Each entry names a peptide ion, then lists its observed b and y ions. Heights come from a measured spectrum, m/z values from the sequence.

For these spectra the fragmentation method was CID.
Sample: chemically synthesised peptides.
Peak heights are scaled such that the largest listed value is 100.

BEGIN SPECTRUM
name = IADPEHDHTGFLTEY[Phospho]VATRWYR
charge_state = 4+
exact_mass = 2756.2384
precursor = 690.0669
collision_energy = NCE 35
300.155;4 = b3
458.201;2 = b8++
475.550;1 = y10+++
478.893;2 = b13+++
508.725;2 = b9++
524.262;2 = y3
537.236;2 = b10++
597.776;3 = y8++
602.917;1 = b15+++
610.770;19 = b11++
635.940;2 = b16+++
659.619;2 = b17+++
660.644;3 = y15+++
662.298;9 = y9++
663.310;3 = b6
667.312;5 = b12++
712.822;7 = y10++
717.836;1 = b13++
744.672;8 = y17+++
769.364;7 = y11++
778.337;2 = b7
782.357;6 = b14++
787.686;4 = y18+++
820.037;100 = y19+++
842.898;4 = y12++
852.448;22 = y6
871.409;9 = y13++
882.059;38 = y21+++
915.396;2 = b8
921.932;5 = y14++
990.462;3 = y15++
END SPECTRUM

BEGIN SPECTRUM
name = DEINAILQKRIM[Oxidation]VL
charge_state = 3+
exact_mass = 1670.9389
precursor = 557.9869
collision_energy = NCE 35
245.077;13 = b2
358.161;3 = b3
508.818;6 = y8++
543.241;2 = b5
565.360;6 = y9++
600.878;6 = y10++
656.325;1 = b6
657.900;32 = y11++
714.442;100 = y12++
721.395;2 = b12++
770.929;7 = b13++
END SPECTRUM

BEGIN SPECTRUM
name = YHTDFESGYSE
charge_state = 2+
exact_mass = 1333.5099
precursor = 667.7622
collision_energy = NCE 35
235.092;27 = y2
301.130;4 = b2
398.156;5 = y3
402.177;1 = b3
455.177;5 = y4
469.188;1 = b8++
517.204;3 = b4
542.209;31 = y5
550.720;10 = b9++
586.231;11 = y10++
594.236;45 = b10++
793.315;35 = b6
818.320;3 = y7
880.347;15 = b7
933.347;1 = y8
937.369;15 = b8
1034.395;2 = y9
1100.432;100 = b9
1187.464;22 = b10
END SPECTRUM

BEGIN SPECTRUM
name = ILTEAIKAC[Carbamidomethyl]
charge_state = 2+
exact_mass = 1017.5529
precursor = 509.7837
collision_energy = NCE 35
179.048;10 = y1
227.175;34 = b2
250.086;11 = y2
328.223;10 = b3
378.181;35 = y3
396.700;34 = y7++
420.763;1 = b8++
453.242;6 = y8++
457.266;15 = b4
491.265;46 = y4
528.303;25 = b5
562.302;26 = y5
641.387;23 = b6
691.344;18 = y6
769.482;8 = b7
792.392;100 = y7
840.519;17 = b8
905.476;2 = y8
END SPECTRUM

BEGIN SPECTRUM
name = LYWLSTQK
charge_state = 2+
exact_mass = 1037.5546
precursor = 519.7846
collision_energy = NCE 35
275.171;1 = y2
277.155;26 = b2
376.219;6 = y3
381.711;8 = y6++
463.251;46 = y4
576.335;31 = y5
663.350;3 = b5
762.414;100 = y6
764.398;1 = b6
892.456;3 = b7
925.478;3 = y7
END SPECTRUM

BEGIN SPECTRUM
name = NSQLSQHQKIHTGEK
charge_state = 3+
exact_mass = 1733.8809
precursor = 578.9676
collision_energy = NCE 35
202.082;5 = b2
330.141;12 = b3
333.177;1 = y3
398.191;1 = b7++
406.735;3 = y7++
434.225;5 = y4
443.225;8 = b4
462.220;9 = b8++
470.764;7 = y8++
526.268;3 = b9++
530.257;8 = b5
539.294;12 = y9++
571.283;11 = y5
603.323;5 = y10++
646.839;49 = y11++
651.339;5 = b11++
658.315;1 = b6
684.367;8 = y6
701.863;1 = b12++
703.381;100 = y12++
730.374;3 = b13++
767.410;64 = y13++
794.895;16 = b14++
795.374;17 = b7
810.926;16 = y14++
812.462;8 = y7
923.433;1 = b8
END SPECTRUM

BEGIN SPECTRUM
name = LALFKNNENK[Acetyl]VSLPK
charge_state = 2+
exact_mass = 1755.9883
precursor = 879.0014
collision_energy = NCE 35
298.213;8 = b3
357.250;8 = y3
401.235;2 = b7++
444.282;29 = y4
445.281;14 = b4
543.350;14 = y5
573.376;5 = b5
592.817;1 = y10++
607.830;6 = b10++
657.364;26 = b11++
687.419;12 = b6
700.880;4 = b12++
713.456;10 = y6
730.399;43 = y12++
757.422;4 = b13++
786.941;40 = y13++
801.462;8 = b7
805.949;4 = b14++
822.459;9 = y14++
827.499;24 = y7
930.504;10 = b8
956.541;14 = y8
1044.547;5 = b9
1070.584;33 = y9
1184.627;100 = y10
1214.653;10 = b10
1312.722;32 = y11
1313.721;33 = b11
1400.753;11 = b12
1459.790;7 = y12
1513.837;54 = b13
1610.890;4 = b14
END SPECTRUM

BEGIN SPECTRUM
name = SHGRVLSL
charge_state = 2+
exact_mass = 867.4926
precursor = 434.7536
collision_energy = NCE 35
132.102;2 = y1
219.134;16 = y2
225.098;51 = b2
269.148;2 = b5++
282.120;3 = b3
325.690;38 = b6++
332.218;1 = y3
369.206;48 = b7++
391.238;47 = y7++
537.289;6 = b5
587.388;3 = y5
644.409;100 = y6
650.373;24 = b6
737.405;5 = b7
END SPECTRUM

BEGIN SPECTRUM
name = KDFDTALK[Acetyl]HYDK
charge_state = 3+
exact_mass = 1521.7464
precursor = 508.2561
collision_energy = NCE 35
147.113;1 = y1
244.129;2 = b2
262.140;4 = y2
281.635;3 = y4++
366.687;6 = y5++
423.229;10 = y6++
425.203;9 = y3
458.748;4 = y7++
481.253;1 = b8++
509.272;1 = y8++
549.783;6 = b9++
562.262;15 = y4
566.785;4 = y9++
607.272;2 = b5
631.314;5 = b10++
640.320;25 = y10++
678.309;9 = b6
688.828;19 = b11++
697.833;100 = y11++
732.367;17 = y5
791.393;5 = b7
845.452;9 = y6
916.489;1 = y7
961.499;2 = b8
END SPECTRUM